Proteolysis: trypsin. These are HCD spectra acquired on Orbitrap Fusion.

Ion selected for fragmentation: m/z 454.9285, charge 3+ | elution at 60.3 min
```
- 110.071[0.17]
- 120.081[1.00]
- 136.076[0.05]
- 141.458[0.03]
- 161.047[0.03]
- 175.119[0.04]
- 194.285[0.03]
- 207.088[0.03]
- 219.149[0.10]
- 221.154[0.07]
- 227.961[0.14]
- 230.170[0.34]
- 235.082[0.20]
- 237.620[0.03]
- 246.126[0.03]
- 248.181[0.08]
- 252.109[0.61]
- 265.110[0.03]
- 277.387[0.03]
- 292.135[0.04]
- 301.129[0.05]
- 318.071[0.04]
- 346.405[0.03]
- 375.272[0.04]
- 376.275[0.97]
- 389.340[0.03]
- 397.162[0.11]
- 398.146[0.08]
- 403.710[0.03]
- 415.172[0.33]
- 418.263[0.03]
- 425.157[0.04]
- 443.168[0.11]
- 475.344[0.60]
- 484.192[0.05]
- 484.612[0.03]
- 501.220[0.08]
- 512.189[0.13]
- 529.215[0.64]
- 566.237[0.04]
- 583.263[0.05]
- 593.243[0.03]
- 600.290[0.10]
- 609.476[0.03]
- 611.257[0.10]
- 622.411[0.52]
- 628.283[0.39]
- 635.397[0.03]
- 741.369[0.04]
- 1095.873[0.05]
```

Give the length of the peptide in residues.
Peptide length = 9 residues.

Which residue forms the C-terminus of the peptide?
Lysine, written K.

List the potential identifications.
NHYNVLFVK[TMT6plex]
ID confidence: 99%

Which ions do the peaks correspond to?
ion	m/z
imm. H	110.071
imm. F	120.081
imm. Y	136.076
tag ion	230.170
b2-NH3	235.082
b2	252.109
b4 2+	265.110
int(HY)	301.129
y1	376.275
b3-H2O	397.162
b3-NH3	398.146
b3	415.172
y2	475.344
a4	501.220
b4-NH3	512.189
b4	529.215
a5	600.290
b5-NH3	611.257
y3	622.411
b5	628.283
b6	741.369

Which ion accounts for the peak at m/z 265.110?
m/z 265.110 is assigned as b4 2+, that is, the first 4 residues (NHYN), charge 2+.